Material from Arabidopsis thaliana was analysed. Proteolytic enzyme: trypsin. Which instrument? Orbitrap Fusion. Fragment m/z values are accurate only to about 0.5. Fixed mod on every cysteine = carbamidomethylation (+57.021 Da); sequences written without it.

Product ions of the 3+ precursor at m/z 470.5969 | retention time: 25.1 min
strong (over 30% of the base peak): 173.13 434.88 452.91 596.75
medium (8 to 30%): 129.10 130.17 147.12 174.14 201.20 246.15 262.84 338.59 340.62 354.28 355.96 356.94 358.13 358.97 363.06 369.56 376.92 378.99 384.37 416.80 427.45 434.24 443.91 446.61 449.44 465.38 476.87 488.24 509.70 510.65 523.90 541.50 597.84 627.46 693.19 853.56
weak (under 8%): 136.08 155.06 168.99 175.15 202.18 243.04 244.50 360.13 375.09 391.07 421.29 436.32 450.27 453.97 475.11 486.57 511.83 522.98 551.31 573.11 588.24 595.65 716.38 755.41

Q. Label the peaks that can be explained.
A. 147.12: y1, 246.15: y2, 488.24: y4, 716.38: y6, 358.97: y6(2+), 853.56: y7, 427.45: y7(2+), 476.87: y8(2+), 541.50: y9(2+), 201.20: b2, 129.10: y1-H2O, 452.91: b8-H2O(2+), 173.13: a2, 596.75: y10-H2O(2+) or y10-NH3(2+)

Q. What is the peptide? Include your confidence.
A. SLQEVHLDKNVK [0.99]

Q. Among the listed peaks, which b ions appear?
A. b2.

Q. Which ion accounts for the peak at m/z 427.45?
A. m/z 427.45 is assigned as y7(2+), that is, the last 7 residues (HLDKNVK), charge 2+.